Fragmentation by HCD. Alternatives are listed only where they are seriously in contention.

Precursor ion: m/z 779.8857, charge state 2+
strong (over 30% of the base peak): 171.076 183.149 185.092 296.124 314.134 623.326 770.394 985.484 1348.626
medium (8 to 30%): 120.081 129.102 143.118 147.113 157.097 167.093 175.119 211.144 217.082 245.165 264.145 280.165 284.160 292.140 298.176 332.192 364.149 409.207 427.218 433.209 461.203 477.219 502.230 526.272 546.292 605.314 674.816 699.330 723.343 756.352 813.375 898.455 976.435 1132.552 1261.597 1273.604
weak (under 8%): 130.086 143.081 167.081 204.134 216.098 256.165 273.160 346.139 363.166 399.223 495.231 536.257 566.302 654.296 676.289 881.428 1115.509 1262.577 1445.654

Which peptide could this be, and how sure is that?
1) LPSEFSQFPHGQKG (0.99)

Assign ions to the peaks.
[(120.08, "F immonium"), (157.10, "int. PS-CO"), (167.08, "int. PS-H2O"), (183.15, "a2"), (185.09, "int. PS"), (204.13, "y2"), (211.14, "b2"), (216.10, "int. SQ"), (217.08, "int. SE"), (280.17, "b3-H2O"), (292.14, "int. PHG"), (296.12, "int. PSE-H2O"), (298.18, "b3"), (314.13, "int. PSE"), (332.19, "y3"), (346.14, "int. SEF-H2O"), (363.17, "int. FSQ"), (364.15, "int. SEF"), (399.22, "a4"), (409.21, "b4-H2O"), (427.22, "b4"), (461.20, "int. PSEF"), (526.27, "y5"), (623.33, "y6"), (674.82, "y12++"), (676.29, "int. PSEFSQ"), (723.34, "y13++"), (770.39, "y7"), (881.43, "y8-NH3"), (898.46, "y8"), (985.48, "y9"), (1132.55, "y10"), (1261.60, "y11"), (1348.63, "y12")]